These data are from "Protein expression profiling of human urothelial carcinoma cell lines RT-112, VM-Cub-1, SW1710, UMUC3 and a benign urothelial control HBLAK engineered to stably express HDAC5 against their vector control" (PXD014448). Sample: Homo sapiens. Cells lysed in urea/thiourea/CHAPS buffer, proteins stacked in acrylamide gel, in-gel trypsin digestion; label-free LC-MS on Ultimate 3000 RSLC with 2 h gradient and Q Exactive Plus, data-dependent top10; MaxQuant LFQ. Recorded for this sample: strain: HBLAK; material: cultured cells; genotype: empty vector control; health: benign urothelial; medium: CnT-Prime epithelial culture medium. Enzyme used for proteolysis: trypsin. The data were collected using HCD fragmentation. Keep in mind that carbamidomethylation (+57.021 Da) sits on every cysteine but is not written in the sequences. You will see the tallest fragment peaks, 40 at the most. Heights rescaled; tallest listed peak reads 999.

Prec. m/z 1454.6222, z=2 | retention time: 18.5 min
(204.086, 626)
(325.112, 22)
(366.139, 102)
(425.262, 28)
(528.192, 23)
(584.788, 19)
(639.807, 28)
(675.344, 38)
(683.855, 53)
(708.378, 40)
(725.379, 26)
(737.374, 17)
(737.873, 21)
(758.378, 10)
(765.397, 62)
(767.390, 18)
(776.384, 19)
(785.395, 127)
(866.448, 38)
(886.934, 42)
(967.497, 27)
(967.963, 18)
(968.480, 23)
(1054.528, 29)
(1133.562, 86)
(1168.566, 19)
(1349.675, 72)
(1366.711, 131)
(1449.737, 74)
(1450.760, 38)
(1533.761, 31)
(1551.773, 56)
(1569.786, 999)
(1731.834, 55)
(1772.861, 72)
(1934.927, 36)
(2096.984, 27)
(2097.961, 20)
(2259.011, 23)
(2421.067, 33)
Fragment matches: 425.26 y3 | 708.38 y6 | 765.40 y7 | 866.45 y8 | 967.50 y9 | 1054.53 y10 | 1168.57 y11 | 584.79 y11²⁺ | 204.09 HexNAc | 366.14 HexHexNAc | 528.19 Hex2HexNAc | 683.86 Y0²⁺ | 785.40 Y1²⁺ | 886.93 Y2²⁺ | 967.96 Y3²⁺ | 1366.71 Y0 | 1569.79 Y1 | 1772.86 Y2 | 1934.93 Y3 | 2096.98 Y4 | 2259.01 Y5
Top candidate: VVN[Glycan:HexNAc2Hex7]STTGPGEHLR picked at isotope +1 - very likely, 90%
Chemical formula: C115H191N21O65; Protein match: Thrombospondin-1 (THBS1, P07996); Order not shown by the fragments: P8-E10, H11-R13